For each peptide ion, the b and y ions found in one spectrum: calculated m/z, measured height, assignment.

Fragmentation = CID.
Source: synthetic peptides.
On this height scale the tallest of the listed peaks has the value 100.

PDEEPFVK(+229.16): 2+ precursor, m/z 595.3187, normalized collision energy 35
213.087 6 b2+
342.130 8 b3+
360.236 4 y4++
376.276 26 y1+
424.758 3 y5++
471.172 50 b4+
475.344 8 y2+
568.225 4 b5+
622.413 5 y3+
715.293 3 b6+
719.465 100 y4+
814.362 12 b7+
848.508 6 y5+
977.551 4 y6+
1092.578 1 y7+

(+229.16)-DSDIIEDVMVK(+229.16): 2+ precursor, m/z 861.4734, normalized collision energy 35
345.197 9 b1+
376.276 32 y1+
432.229 5 b2+
475.344 18 y2+
531.807 2 y7++
547.256 100 b3+
606.385 18 y3+
645.862 3 y9++
660.340 25 b4+
689.378 1 y10++
705.453 72 y4+
773.424 22 b5+
820.480 25 y5+
902.467 18 b6+
949.523 24 y6+
1017.494 68 b7+
1062.607 23 y7+
1116.562 17 b8+
1175.691 65 y8+
1247.603 17 b9+
1290.718 4 y9+
1346.671 19 b10+
1377.750 10 y10+

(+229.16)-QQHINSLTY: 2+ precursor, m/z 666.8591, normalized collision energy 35
283.129 8 y2+
358.229 2 b1+
368.719 12 b4++
425.740 63 b5++
469.256 53 b6++
486.287 12 b2+
525.798 41 b7++
576.322 100 b8++
597.288 4 y5+
623.346 24 b3+
710.372 2 y6+
736.430 39 b4+
847.431 4 y7+
850.473 14 b5+
937.505 6 b6+
1050.589 8 b7+

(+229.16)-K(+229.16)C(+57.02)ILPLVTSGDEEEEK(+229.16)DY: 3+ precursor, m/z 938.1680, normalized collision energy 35
374.233 11 b2++
430.775 25 b3++
456.729 1 y5++
487.317 80 b4++
535.843 23 b5++
585.772 2 y7++
587.428 11 b1+
592.385 100 b6++
641.920 59 b7++
643.285 17 y8++
654.366 23 y3+
671.796 5 y9++
692.444 44 b8++
715.312 5 y10++
735.960 12 b9++
747.459 7 b2+
764.470 14 b10++
765.836 17 y11++
783.409 32 y4+
815.370 11 y12++
821.984 49 b11++
860.543 25 b3+
871.912 12 y13++
886.505 44 b12++
912.451 31 y5+
920.438 33 y14++
951.026 19 b13++
973.627 56 b4+
976.981 4 y15++
1015.548 28 b14++
1033.523 1 y16++
1041.494 27 y6+
1070.680 4 b5+
1080.069 28 b15++
1170.536 26 y7+
1183.764 15 b6+
1258.698 2 b16++
1282.832 16 b7+
1285.563 16 y8+
1316.211 2 b17++
1342.585 30 y9+
1383.880 7 b8+
1429.617 26 y10+
1470.912 2 b9+
1530.665 35 y11+
1629.733 9 y12+
1839.870 10 y14+
1952.954 1 y15+

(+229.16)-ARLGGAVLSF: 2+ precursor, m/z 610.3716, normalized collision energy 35
253.118 13 y2+
342.721 3 b5++
366.202 2 y3+
378.240 7 b6++
427.774 39 b7++
457.308 2 b2+
484.316 88 b8++
527.832 100 b9++
536.308 5 y5+
570.393 1 b3+
684.435 1 b5+
755.473 7 b6+
854.541 33 b7+
919.536 2 y9+
967.625 27 b8+
1054.657 4 b9+